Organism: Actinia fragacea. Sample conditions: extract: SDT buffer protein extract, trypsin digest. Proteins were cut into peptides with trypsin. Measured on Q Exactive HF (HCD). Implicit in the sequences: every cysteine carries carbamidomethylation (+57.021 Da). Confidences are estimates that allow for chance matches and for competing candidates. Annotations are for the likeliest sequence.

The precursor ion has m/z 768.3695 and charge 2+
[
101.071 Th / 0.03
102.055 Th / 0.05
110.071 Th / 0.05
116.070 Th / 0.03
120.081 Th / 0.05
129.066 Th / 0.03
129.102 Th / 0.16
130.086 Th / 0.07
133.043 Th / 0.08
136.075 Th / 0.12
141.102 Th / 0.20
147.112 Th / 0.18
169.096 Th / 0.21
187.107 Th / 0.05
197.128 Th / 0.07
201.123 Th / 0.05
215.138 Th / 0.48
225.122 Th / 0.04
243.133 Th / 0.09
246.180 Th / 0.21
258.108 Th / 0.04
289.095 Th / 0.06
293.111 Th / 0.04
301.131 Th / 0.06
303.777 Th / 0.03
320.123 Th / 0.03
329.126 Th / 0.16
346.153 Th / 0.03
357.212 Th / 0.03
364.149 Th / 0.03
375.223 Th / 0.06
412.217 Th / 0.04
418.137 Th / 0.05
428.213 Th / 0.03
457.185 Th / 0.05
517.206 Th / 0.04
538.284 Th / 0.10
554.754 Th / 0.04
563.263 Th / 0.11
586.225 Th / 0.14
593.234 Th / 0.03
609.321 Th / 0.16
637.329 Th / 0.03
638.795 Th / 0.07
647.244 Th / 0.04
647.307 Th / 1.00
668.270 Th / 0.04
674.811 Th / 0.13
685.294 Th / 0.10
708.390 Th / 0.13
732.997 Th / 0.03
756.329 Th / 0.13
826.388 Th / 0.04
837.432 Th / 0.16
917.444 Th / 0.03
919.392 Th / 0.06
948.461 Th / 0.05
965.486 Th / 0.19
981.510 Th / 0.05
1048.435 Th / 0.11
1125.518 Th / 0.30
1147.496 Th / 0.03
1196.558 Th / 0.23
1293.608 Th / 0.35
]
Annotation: immonium Q at 101.07, a(1) at 102.06, y(1)-H2O at 129.10, y(1)-NH3 at 130.09, immonium C(cam) at 133.04, immonium Y at 136.08, internal-PA-CO at 141.10, y(1) at 147.11, internal-PA at 169.10, a(2) at 215.14, b(2)-H2O at 225.12, b(2) at 243.13, y(2) at 246.18, internal-QE at 258.11, internal-CQ at 289.10, internal-YE at 293.11, internal-PAC at 329.13, y(3)-H2O at 357.21, internal-AYE at 364.15, y(3) at 375.22, internal-CQE at 418.14, internal-QEVA at 428.21, internal-PACQ at 457.19, internal-CQEV at 517.21, y(4) at 538.28, y(9)-NH3^2+ at 554.75, y(9)^2+ at 563.26, internal-PACQE at 586.23, y(5) at 609.32, y(11)-NH3^2+ at 638.80, y(11)^2+ at 647.31, internal-PACQEV at 685.29, y(6) at 708.39, y(7) at 837.43, y(8)-NH3 at 948.46, y(8) at 965.49, y(9) at 1125.52, y(10) at 1196.56, y(11) at 1293.61
Rank 1: EIPACQEVAYEVK (99%)
Calculated monoisotopic mass: 1534.7337 Da
Mass error: -6.1 ppm
Intensity explained: 81%
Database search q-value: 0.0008
Measured neutral mass: 1534.724 Da
Residues whose order the peaks leave open: E1-I2